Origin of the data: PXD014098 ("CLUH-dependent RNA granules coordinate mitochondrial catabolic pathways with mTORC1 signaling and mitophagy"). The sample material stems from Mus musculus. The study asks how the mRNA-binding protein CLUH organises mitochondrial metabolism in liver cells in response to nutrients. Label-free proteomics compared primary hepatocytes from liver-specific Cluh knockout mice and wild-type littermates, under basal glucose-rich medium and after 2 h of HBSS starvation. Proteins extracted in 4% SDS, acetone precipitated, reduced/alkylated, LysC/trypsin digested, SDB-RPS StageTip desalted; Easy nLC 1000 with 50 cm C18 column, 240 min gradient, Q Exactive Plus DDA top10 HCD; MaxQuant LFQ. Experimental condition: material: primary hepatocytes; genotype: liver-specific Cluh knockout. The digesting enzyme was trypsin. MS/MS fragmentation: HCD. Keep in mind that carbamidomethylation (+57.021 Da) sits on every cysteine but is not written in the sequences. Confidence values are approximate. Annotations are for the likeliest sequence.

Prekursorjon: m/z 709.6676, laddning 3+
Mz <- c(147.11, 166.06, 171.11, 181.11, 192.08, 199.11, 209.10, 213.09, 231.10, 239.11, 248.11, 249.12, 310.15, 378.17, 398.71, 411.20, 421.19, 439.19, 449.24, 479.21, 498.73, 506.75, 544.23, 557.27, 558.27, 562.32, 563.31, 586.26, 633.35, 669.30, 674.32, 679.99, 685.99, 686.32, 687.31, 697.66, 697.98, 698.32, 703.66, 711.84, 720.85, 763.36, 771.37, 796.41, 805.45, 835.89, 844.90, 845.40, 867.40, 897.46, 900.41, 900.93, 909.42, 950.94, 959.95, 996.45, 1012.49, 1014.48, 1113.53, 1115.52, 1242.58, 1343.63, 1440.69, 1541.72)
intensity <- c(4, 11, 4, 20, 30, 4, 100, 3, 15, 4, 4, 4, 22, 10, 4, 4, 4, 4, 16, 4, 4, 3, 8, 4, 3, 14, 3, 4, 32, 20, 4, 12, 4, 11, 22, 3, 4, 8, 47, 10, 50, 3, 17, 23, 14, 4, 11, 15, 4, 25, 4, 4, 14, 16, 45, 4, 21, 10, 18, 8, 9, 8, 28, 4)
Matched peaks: 147.11 (y1 +K); 562.32 (y4 +CRV); 633.35 (y5 +A); 796.41 (y6 +Y); 398.71 (y6^2); 897.46 (y7 +T); 449.24 (y7^2); 1012.49 (y8 +D); 506.75 (y8^2); 1113.53 (y9 +T); 557.27 (y9^2); 1242.58 (y10 +E); 1343.63 (y11 +T); 1440.69 (y12 +P); 720.85 (y12^2); 1541.72 (y13 +T); 771.37 (y13^2); 844.90 (y14^2 +F); 909.42 (y15^2 +E); 959.95 (y16^2 +T); 685.99 (y17^3 +H); 209.10 (b2 +AH); 310.15 (b3 +T); 439.19 (b4 +E); 586.26 (b5 +F); 687.31 (b6 +T); 711.84 (y12-H2O^2); 835.89 (y14-H2O^2); 900.41 (y15-H2O^2); 950.94 (y16-H2O^2); 421.19 (b4-H2O); 669.30 (b6-H2O); 867.40 (b8-H2O); 996.45 (b9-H2O); 498.73 (b9-H2O^2); 181.11 (a2); 411.20 (a4); 558.27 (a5); 703.66 (prec-H2O^3); 171.11 (internal-TP-CO); 199.11 (internal-TP); 213.09 (internal-TE-H2O); 231.10 (internal-TE); 239.11 (internal-HT); 249.12 (internal-FT); 378.17 (internal-TEF); 479.21 (internal-TEFT); 544.23 (internal-PTETD); 686.32 (y17^3 iso1); 845.40 (y14^2 iso1)
Call: AHTEFTPTETDTYACRVK [0.99]
Mods: only the fixed ones | Elemental formula: C91H139N25O32S | Precursor error: +3.3 ppm | Bond coverage: 15 of 17 | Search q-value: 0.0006 | Source protein: Beta-2-microglobulin (B2m, P01887) | Observed mass: 2125.981 Da | Stretches of unproven order: C15-V17